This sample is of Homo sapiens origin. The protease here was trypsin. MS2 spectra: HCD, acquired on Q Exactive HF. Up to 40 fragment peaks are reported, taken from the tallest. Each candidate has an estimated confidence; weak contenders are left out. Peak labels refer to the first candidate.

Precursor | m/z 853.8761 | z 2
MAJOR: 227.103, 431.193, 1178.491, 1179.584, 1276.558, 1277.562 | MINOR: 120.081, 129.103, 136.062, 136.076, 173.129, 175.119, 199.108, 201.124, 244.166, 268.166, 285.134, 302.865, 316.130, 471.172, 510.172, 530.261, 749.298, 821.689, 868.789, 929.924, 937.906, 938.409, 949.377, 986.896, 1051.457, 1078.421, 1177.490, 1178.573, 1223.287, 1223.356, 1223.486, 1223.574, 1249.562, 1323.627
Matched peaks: y2-H2O = 316.130 | y3 = 431.193 | b4 = 510.172 | y4 = 530.261 | b7 = 749.298 | b9 = 949.377 | b10 = 1078.421 | b11 = 1177.490 | b12-H3PO4 = 1178.573 | b12 = 1276.558
Peptide: DRAS[Phospho]PAAAEEVVPEW, high
Mods: phosphorylation on S4; Formula: C71H108N19O28P; Bonds covered: 6 of 14; Protein match: Synaptopodin (SYNPO, Q8N3V7); Position in protein: 682-696; Neutral mass: 1705.738 Da; Cleavage: one end was not made by the enzyme; Stretches of unproven order: D1-S4, P5-A7, A8-E9, P13-W15